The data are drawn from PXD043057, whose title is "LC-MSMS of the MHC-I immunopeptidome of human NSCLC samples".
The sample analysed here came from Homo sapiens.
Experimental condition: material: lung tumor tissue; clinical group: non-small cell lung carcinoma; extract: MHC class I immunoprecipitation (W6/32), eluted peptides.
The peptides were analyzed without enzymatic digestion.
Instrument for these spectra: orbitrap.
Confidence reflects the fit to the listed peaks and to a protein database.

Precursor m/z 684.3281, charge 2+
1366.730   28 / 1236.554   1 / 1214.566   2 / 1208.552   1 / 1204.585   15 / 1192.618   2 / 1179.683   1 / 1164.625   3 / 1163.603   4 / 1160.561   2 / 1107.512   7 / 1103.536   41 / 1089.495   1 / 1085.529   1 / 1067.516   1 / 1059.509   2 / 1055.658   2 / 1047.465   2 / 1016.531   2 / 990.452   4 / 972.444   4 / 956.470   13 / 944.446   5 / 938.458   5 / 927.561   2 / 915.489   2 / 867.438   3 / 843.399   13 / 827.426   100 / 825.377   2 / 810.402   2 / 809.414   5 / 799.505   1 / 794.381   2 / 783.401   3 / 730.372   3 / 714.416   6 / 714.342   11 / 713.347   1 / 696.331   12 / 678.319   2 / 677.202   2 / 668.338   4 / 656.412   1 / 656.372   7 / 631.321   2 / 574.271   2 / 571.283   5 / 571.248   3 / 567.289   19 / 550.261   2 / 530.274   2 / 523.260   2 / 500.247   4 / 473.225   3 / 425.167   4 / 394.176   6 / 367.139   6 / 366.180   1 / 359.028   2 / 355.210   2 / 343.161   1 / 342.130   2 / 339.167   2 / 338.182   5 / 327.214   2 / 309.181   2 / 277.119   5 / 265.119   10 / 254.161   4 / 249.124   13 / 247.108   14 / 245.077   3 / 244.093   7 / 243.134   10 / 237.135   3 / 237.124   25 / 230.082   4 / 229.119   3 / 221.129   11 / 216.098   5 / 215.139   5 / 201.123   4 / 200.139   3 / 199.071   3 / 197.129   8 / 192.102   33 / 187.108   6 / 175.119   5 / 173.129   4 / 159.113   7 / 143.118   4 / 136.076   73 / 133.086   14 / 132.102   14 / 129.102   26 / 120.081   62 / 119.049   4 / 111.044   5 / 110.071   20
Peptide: YTFEPRTPDEL
Conf.: almost certain
Alternatives: none
Mods: none
Molecular formula: C62H90N14O21
Mass error: +0.8 ppm
Bond coverage: 9 of 10
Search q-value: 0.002
Source protein: Osteoclast-stimulating factor 1 (OSTF1, Q92882)
Position in protein: 21-31
Organism: Homo sapiens
Residues the ladder does not order: P8-D9
Matched peaks:
132.102,y(1)
473.225,y(4)
574.271,y(5)
730.372,y(6)
827.426,y(7)
956.470,y(8)
1103.536,y(9)
1204.585,y(10)
265.119,b(2)
794.381,b(6)
1107.512,b(9)
1236.554,b(10)
243.134,y(2)-18
713.347,y(6)-17
809.414,y(7)-18
810.402,y(7)-17
938.458,y(8)-18
1085.529,y(9)-18
247.108,b(2)-18
394.176,b(3)-18
1089.495,b(9)-18
237.124,a(2)
1208.552,a(10)
221.129,TF-28 internal
245.077,DE internal
249.124,TF internal
254.161,PR internal
277.119,FE internal
342.130,PDE internal
355.210,PRT internal
530.274,FEPR internal
567.289,PRTPD internal
696.331,PRTPDE internal
120.081,immonium F
136.076,immonium Y